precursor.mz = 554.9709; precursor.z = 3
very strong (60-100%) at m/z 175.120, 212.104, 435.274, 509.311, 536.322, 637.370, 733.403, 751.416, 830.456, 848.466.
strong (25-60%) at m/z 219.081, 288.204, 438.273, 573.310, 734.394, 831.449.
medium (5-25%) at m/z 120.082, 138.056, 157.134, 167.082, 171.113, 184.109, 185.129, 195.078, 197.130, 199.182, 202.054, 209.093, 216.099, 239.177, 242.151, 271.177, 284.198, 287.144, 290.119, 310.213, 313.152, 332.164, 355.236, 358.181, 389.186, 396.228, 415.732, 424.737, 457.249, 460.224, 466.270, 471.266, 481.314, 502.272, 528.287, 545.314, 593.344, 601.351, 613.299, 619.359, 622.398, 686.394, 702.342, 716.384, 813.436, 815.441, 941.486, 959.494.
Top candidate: LGLAM(ox)ALEPNTTFLR (secure)
Calculated mass: 1661.8811 Da
Intensity explained: 78%
From protein: Fanconi anemia group E protein (FANCE, Q9HB96)
Protein positions: 510-524
Protein's organism: Homo sapiens
Measured neutral mass: 1661.891 Da
Order taken from the database: L1-G2
Peak annotations:
637.370: y5
536.322: y4
751.416: y6
509.311: b6-CH4SO
848.466: y7
435.274: y3
175.120: y1
212.104: int. PN
733.403: y6-H2O
830.456: y7-H2O
573.310: b6
734.394: y6-NH3
219.081: int. AM(ox)
288.204: y2
438.273: b5-CH4SO
545.314: a6
622.398: b7-CH4SO
332.164: int. LAM(ox)
502.272: b5
157.134: int. LA-CO
290.119: int. AM(ox)A
313.152: int. PNT
242.151: int. GLA
686.394: b7
415.732: y7-H2O(2+)
185.129: int. LA
389.186: int. GLAM(ox)
619.359: y5-H2O
271.177: y2-NH3
171.113: b2
959.494: y8-H2O
184.109: int. PN-CO
120.082: immonium F
284.198: b3
424.737: y7(2+)
355.236: b4
815.441: b8
216.099: int. NT

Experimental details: The sample was prepared from Homo sapiens. Enzyme: trypsin. Fragmentation: HCD.